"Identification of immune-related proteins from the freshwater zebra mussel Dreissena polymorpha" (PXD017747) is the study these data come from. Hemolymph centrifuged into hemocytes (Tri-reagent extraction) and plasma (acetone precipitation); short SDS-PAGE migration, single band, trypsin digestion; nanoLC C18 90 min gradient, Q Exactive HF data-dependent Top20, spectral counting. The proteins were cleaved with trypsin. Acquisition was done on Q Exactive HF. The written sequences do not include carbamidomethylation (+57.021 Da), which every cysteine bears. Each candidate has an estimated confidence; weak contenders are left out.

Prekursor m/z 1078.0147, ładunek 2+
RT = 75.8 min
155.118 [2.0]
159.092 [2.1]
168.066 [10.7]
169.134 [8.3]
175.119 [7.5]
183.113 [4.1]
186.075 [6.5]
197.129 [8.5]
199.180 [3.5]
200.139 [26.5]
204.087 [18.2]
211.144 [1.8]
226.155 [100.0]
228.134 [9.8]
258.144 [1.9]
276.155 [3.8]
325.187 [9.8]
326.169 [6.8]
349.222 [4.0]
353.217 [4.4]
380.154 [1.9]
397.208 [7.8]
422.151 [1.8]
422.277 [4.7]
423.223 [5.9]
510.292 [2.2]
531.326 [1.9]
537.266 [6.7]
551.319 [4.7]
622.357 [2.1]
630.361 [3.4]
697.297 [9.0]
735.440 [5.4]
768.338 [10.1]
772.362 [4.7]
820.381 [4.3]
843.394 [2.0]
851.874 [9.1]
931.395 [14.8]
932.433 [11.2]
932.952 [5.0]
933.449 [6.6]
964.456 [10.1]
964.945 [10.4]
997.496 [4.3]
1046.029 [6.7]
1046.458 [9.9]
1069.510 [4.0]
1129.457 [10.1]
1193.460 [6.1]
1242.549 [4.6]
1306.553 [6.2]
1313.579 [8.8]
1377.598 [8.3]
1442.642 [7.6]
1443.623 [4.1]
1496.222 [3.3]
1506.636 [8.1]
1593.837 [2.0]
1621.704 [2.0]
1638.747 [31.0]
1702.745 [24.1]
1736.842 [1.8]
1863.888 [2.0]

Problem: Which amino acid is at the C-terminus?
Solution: Lysine, K.

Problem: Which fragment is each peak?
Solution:
276.155 → y2
423.223 → y3
537.266 → y4
697.297 → y5
768.338 → y6
931.395 → y7
1506.636 → y12
1702.745 → y14
851.874 → y14 2+
964.456 → y16 2+
228.134 → b2
325.187 → b3
258.144 → y2-H2O
1638.747 → y14-CH4SO
1863.888 → y16-CH4SO
200.139 → a2
1069.510 → p-NH3 2+
422.151 → internal CNF
422.277 → internal PKPV

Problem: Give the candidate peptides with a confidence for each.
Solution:
#1 NLPKPVDALM(+15.99)EYACNFEK | secure

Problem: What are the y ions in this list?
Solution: y2, y3, y4, y5, y6, y7, y12, y14 and y16.

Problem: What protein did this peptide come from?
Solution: Alpha-macroglobulin receptor-binding domain-containing protein (DPMN_092859, A0A9D4L2A4), residues 462 to 479.

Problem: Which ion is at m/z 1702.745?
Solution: You are looking at y14 at m/z 1702.745, which corresponds to the last 14 residues (PVDALMEYACNFEK), charge 1+.